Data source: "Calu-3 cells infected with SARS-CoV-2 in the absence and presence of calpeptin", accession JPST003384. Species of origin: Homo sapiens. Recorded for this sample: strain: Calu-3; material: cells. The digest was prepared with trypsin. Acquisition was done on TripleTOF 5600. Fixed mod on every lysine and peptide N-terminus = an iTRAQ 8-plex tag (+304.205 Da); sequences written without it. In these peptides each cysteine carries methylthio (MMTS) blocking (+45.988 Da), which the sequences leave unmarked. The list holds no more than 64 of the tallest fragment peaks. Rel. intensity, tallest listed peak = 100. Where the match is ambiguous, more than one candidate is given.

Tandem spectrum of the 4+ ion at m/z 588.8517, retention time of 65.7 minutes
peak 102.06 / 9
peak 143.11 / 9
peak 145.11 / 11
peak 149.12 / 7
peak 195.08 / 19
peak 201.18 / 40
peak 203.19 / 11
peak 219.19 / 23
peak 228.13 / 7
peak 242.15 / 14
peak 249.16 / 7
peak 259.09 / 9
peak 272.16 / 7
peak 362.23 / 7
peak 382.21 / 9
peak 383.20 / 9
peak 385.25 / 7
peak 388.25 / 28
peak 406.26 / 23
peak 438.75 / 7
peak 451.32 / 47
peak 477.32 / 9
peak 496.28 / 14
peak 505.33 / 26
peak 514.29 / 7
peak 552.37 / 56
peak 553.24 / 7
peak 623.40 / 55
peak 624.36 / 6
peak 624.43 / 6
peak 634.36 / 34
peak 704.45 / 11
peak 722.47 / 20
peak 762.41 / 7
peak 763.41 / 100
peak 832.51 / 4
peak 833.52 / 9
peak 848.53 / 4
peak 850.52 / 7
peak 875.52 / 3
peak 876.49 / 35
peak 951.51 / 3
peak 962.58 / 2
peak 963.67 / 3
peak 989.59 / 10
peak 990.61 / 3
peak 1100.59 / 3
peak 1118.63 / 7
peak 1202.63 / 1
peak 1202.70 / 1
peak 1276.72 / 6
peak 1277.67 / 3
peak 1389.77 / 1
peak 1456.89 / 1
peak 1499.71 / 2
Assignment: TVEELLETGLIQVATK
Posterior probability: 99%
Molecular formula: C91[13C]14H182N24[15N]2O33
Explained intensity: 60%
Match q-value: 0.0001
From protein: Kinectin (KTN1, Q86UP2)
Organism: Homo sapiens
Neutral mass: 2351.378 Da
Peak labels: {"228.13": "QV internal", "259.09": "EE internal", "272.16": "TGL internal", "406.26": "b1", "451.32": "y1", "505.33": "b2", "552.37": "y2", "623.40": "y3", "634.36": "b3", "704.45": "y4-H2O", "722.47": "y4", "763.41": "b4", "832.51": "y5-H2O", "850.52": "y5", "876.49": "b5", "989.59": "b6", "1100.59": "b7-H2O", "1118.63": "b7", "1276.72": "b9", "1389.77": "b10"}